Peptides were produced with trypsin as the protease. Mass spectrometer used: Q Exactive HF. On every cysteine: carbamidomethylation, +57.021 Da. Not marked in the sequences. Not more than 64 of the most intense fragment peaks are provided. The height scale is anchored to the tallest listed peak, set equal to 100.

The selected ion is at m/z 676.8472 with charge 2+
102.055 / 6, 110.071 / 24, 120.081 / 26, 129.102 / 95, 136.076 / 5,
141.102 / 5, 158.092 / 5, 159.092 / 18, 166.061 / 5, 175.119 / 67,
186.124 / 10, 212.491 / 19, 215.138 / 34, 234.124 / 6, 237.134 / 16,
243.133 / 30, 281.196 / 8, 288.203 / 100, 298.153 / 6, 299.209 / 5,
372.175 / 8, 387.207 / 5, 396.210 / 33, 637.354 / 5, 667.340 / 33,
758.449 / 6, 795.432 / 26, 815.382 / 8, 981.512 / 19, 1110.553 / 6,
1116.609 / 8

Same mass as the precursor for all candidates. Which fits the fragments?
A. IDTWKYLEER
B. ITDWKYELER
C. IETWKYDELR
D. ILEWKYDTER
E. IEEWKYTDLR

Option: E; peptide: IEEWKYTDLR. Matched b and y ions per candidate: 1 for A, 2 for B, 4 for C, 1 for D and 8 for E.

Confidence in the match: firm
Annotation: imm E 102.06; imm Y 136.08; y1-NH3 158.09; imm W 159.09; y1 175.12; a2 215.14; b2 243.13; y2 288.20; b3 372.18; y5 667.34; y6 795.43; y7 981.51; y8 1110.55